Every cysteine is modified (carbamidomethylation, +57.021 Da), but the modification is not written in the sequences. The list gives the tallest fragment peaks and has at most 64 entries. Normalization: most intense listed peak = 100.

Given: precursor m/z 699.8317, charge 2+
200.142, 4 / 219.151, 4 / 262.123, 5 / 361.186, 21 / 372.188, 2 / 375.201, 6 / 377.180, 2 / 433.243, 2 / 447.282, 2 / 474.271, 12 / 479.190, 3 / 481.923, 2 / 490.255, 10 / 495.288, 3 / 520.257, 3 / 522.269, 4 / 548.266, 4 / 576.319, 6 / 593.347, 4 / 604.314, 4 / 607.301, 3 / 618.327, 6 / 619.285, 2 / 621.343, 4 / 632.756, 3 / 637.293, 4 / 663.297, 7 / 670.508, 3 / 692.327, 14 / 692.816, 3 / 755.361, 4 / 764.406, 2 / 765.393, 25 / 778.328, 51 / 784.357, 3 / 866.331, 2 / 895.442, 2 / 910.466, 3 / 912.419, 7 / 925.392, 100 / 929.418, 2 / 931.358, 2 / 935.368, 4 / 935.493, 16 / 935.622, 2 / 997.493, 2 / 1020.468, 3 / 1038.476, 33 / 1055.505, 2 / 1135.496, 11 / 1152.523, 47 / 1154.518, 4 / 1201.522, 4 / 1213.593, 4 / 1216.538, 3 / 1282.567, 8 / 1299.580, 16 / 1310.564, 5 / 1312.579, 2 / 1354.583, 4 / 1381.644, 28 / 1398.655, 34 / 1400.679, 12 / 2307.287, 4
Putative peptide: VFNLFDDDQTGK
Est. probability: 0.99
Alternatives: -
Formula: C62H91N15O22
Calculated mass: 1397.6463 Da
Precursor mass error: +1.8 ppm
Matched intensity: 62%
Backbone bonds with an ion: 8 of 11
Source protein: Calcium-dependent protein 4 (AM587_10007576, W2J830)
Location: 103-114
Residues the ladder does not order: Q9-K12
What each peak is:
433.243 y4
548.266 y5
663.297 y6
778.328 y7
925.392 y8
1038.476 y9
1152.523 y10
1299.580 y11
361.186 b3
474.271 b4
621.343 b5
1020.468 y9-H2O
1135.496 y10-NH3
1282.567 y11-NH3
604.314 b5-NH3
219.151 a2
593.347 a5
1398.655 precursor
375.201 internal FNL
522.269 internal FNLF

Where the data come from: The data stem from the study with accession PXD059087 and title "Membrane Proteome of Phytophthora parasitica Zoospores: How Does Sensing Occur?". Organism(s): Phytophthora nicotianae. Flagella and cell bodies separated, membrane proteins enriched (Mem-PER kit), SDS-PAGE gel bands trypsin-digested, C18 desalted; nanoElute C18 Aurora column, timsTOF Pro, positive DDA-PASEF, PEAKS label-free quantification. Experimental condition: material: zoospore flagella membrane fraction; time: zoospore stage; medium: V8 liquid medium, then 2% water agar for 7 days, zoospores released in water; extract: membrane-enriched (Mem-PER), SDS-PAGE gel band in-gel tryptic digest. Proteolysis was carried out with trypsin. The data come from timsTOF Pro.